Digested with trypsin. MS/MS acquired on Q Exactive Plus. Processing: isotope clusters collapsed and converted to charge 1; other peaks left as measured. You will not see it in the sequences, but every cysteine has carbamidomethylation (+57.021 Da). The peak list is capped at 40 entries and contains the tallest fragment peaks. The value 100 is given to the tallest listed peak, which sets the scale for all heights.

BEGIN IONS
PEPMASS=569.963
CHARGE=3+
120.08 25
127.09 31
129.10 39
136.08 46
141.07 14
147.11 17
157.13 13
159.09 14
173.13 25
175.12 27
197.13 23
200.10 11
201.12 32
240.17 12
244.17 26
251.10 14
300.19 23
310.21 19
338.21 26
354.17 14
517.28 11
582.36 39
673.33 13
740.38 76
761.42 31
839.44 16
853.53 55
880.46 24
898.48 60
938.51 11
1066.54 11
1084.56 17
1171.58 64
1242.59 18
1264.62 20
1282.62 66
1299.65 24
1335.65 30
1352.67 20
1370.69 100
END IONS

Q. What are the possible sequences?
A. (-17.03)-QLIAQSWHTDEIRK
Conf.: near certain, 99%

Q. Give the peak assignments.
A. 129.10 is y1-H2O, 147.11 is y1, 159.09 is immonium W, 197.13 is a2, 200.10 is AQ internal, 310.21 is a3, 338.21 is b3, 761.42 is y6, 880.46 is y7-H2O, 898.48 is y7, 1066.54 is y8-H2O, 1084.56 is y8, 1171.58 is y9, 1282.62 is y10-NH3, 1299.65 is y10, 1352.67 is y11-H2O, 1370.69 is y11

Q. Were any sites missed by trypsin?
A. 1 left uncut: after R13.

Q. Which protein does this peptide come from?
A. Phosphoenolpyruvate carboxylase (ppc, A0AAW6NL08), residues 180 to 193; number of other genes with the same peptide: 1.

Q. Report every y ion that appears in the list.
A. y1, y6, y7, y8, y9, y10 and y11.